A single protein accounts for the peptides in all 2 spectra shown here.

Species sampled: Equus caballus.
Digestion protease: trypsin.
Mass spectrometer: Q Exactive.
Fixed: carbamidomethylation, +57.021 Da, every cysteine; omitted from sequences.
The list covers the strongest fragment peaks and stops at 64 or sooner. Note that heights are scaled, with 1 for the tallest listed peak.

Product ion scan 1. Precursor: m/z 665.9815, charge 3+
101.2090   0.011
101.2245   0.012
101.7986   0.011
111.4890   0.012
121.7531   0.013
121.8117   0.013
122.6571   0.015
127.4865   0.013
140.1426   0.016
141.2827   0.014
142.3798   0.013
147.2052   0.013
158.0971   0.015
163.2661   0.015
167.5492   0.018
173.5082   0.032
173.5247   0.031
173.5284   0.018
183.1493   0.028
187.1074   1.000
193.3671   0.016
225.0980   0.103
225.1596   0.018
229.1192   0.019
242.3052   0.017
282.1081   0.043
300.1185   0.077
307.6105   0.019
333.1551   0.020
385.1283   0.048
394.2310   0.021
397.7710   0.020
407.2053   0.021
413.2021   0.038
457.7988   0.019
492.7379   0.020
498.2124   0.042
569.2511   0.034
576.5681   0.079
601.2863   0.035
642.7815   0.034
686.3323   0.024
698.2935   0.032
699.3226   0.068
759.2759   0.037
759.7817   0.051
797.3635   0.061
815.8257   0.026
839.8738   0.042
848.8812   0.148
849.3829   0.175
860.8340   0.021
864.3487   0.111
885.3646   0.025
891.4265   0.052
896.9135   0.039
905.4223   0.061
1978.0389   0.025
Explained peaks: 187.1074 y2 +PA, 225.0980 b2 +SH, 385.1283 b3 +C, 498.2124 b4 +I, 569.2511 b5 +A, 698.2935 b6 +E, 797.3635 b7 +V, 642.7815 b11++, 699.3226 b12++ +L, 848.8812 b15++ +PSD, 905.4223 b16++ +L, 839.8738 b15-H2O++, 896.9135 b16-NH3++, 229.1192 internal-EV, 282.1081 internal-PSD-H2O, 300.1185 internal-PSD, 413.2021 internal-DLPS, 849.3829 b15++ iso1
Possible sequences:
  SHCIAEVKEDDLPSDLPA: 99%

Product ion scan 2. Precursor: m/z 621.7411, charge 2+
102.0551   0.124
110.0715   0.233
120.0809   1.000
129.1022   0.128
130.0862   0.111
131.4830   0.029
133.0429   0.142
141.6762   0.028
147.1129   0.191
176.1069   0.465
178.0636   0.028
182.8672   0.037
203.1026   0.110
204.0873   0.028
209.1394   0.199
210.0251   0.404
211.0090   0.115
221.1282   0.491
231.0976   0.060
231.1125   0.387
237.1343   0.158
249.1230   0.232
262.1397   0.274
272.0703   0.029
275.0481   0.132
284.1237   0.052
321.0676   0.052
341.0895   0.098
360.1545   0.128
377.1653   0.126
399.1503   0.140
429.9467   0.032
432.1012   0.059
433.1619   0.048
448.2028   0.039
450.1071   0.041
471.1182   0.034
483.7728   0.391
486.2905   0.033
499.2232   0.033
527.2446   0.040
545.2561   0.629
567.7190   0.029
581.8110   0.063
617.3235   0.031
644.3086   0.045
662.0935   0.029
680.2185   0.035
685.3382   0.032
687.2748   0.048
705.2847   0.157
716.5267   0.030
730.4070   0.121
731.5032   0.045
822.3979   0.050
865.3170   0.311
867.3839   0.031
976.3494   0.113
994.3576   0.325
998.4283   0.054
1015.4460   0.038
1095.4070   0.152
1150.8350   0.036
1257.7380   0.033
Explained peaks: 147.1129 y1 +K, 262.1397 y2 +D, 377.1653 y3 +D, 448.2028 y4 +A, 545.2561 y5 +P, 705.2847 y6 +C, 865.3170 y7 +C, 433.1619 y7++, 994.3576 y8 +E, 1095.4070 y9 +T, 249.1230 b2 +FT, 129.1022 y1-H2O, 130.0862 y1-NH3, 527.2446 y5-H2O, 687.2748 y6-H2O, 976.3494 y8-H2O, 231.1125 b2-H2O, 360.1545 b3-H2O, 680.2185 b5-H2O, 221.1282 a2, 203.1026 internal-TE-CO, 231.0976 internal-TE, 284.1237 internal-PAD, 321.0676 internal-CC, 399.1503 internal-PADD, 432.1012 internal-ECC-H2O, 450.1071 internal-ECC, 102.0551 imm E, 120.0809 imm F, 133.0429 imm C(cam)
Possible sequences:
  FTECCPADDK: 99%

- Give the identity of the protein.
  Albumin (ALB, P35747).

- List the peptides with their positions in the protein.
  FTECCPADDK (188-197), SHCIAEVKEDDLPSDLPA (310-327).

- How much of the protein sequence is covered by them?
  Coverage = 28/607 residues = 5%.